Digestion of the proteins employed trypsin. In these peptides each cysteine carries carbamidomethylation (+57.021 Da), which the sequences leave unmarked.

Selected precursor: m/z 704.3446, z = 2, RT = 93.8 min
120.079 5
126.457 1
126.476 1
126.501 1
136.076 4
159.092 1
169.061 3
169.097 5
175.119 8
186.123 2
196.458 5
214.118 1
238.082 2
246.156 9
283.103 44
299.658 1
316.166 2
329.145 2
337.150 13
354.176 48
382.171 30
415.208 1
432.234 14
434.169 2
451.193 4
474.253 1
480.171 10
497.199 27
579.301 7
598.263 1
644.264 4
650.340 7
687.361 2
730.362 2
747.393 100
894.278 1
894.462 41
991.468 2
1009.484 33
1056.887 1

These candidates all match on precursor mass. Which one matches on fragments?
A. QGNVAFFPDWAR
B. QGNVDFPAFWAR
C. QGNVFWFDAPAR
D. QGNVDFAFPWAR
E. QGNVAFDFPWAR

B; QGNVDFPAFWAR. The counts of b and y ions that match are 4 for A, 8 for B, 3 for C, 6 for D and 4 for E.

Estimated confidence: 0.99
Assigned peaks:
* 747.393 = y6
* 283.103 = b3-NH3
* 894.462 = y7
* 1009.484 = y8
* 382.171 = b4-NH3
* 497.199 = b5-NH3
* 432.234 = y3
* 246.156 = y2
* 175.119 = y1
* 579.301 = y4
* 650.340 = y5
* 120.079 = imm(F)
* 169.097 = internal PA
* 644.264 = b6-NH3
* 169.061 = b2-NH3
* 991.468 = y8-H2O
* 329.145 = internal NVD
* 186.123 = internal NV-CO
* 316.166 = internal FPA
* 730.362 = y6-NH3
* 159.092 = imm(W)
* 415.208 = y3-NH3
* 214.118 = internal NV